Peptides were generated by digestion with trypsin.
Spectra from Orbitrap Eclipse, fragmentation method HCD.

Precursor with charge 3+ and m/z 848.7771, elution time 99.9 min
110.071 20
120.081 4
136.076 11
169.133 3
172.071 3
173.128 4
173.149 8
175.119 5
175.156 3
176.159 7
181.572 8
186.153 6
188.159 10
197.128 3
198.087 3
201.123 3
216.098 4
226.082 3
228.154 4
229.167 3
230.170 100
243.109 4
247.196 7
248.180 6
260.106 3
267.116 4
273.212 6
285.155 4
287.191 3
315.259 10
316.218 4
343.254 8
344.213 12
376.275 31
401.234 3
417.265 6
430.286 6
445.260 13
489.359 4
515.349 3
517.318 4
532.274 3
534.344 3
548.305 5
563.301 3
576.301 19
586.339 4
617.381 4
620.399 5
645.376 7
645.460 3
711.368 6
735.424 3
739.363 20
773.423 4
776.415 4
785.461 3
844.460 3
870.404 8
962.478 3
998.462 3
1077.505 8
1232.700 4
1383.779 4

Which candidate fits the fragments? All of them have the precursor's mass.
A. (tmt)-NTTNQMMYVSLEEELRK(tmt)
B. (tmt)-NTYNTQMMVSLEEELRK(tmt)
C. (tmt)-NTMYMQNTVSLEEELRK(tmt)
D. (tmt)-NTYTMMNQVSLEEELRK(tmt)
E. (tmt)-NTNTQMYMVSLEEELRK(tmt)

C

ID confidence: near certain
What each peak is:
136.076	immonium Y
230.170	whole tag
316.218	a1
344.213	b1
376.275	y1
417.265	a2
445.260	b2
515.349	y2-NH3
548.305	a3
576.301	b3
645.460	y3
711.368	a4
739.363	b4
870.404	b5
998.462	b6
1232.700	y8